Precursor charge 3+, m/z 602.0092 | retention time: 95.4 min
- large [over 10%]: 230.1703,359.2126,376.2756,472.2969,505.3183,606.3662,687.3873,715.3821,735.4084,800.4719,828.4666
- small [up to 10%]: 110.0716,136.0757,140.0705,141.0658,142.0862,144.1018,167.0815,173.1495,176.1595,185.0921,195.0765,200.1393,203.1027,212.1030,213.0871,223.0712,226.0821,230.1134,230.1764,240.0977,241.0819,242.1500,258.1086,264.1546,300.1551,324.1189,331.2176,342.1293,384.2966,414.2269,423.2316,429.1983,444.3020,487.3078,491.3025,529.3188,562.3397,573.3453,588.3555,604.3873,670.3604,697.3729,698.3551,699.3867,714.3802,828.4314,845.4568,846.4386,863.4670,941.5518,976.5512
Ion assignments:
mz,ion
376.2756,y1
505.3183,y2
606.3662,y3
735.4084,y4
863.4670,y5
976.5512,y6
359.2126,b1
472.2969,b2
715.3821,b4
828.4666,b5
941.5518,b6
487.3078,y2-H2O
588.3555,y3-H2O
845.4568,y5-H2O
846.4386,y5-NH3
423.2316,y5-H2O²⁺
697.3729,b4-H2O
698.3551,b4-NH3
331.2176,a1
444.3020,a2
573.3453,a3
687.3873,a4
800.4719,a5
230.1134,int QE-CO
240.0977,int QE-H2O
242.1500,int IQ
258.1086,int QE
230.1703,whole tag
Leading candidate: (+229.16)-ELENIIQETEK(+229.16) (very strong, 99%)
Modifications: a TMT 6/10/11-plex tag on the N-terminus and a TMT 6/10/11-plex tag on K11
Elemental formula: C73[13C]8H136N16[15N]2O27
Error: +1.5 ppm
Cleavages seen: 9 of 10
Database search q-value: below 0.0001
From protein: Protein OS-9 (OS9, Q13438)
Species: Homo sapiens
Neutral mass: 1803.006 Da
Residues the ladder does not order: E3-N4

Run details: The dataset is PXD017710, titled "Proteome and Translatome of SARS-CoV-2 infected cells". The biological material was derived from Homo sapiens. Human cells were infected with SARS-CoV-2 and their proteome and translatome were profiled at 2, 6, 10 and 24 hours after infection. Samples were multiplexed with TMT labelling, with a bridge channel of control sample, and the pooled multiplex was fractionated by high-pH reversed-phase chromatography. Sample details: run type: fraction series; material: cells; fraction: 2. Cleaved with trypsin. The instrument was Q Exactive HF, and the fragmentation method was HCD.